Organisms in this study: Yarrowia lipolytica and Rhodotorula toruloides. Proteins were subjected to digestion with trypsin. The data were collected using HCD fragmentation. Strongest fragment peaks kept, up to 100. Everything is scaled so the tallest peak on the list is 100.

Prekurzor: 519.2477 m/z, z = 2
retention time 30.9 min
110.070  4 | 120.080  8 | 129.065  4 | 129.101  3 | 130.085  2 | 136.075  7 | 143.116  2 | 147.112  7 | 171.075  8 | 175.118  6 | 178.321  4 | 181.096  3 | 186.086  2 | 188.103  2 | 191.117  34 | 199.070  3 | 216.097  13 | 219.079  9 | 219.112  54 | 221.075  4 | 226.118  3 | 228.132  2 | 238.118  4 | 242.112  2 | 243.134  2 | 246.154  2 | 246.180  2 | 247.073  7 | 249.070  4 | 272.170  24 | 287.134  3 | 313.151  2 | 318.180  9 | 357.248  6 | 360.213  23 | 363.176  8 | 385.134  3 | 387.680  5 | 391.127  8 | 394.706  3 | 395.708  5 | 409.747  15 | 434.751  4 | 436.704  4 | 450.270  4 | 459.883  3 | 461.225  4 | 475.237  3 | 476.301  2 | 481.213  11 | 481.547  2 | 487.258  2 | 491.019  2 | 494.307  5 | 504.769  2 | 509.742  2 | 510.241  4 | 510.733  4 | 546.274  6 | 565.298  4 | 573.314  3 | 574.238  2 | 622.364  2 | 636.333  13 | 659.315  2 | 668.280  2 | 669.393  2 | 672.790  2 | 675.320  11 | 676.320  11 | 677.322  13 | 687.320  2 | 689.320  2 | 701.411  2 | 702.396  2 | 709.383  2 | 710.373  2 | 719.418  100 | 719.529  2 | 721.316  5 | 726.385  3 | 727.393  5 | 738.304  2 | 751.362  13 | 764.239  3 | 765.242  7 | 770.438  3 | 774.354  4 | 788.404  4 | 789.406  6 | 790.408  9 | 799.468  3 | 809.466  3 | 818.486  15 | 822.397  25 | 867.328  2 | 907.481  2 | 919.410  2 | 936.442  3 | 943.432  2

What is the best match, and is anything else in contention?
TNADADGFVK (confident)

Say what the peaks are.
  147.112 y1
  246.180 y2
  450.270 y4
  565.298 y5
  636.333 y6
  751.362 y7
  822.397 y8
  936.442 y9
  216.097 b2
  287.134 b3
  129.101 y1-H2O
  130.085 y1-NH3
  919.410 y9-NH3
  199.070 b2-NH3
  385.134 b4-NH3
  188.103 a2
  510.241 p-H2O++
  510.733 p-NH3++
  120.080 immonium F
Probable second peptide in the scan: DMIEAHYR, charge 2, m/z 517.74; its peaks: y1 175.118, b2 247.073, y3 475.237, y4 546.274, y5 675.320, y6 788.404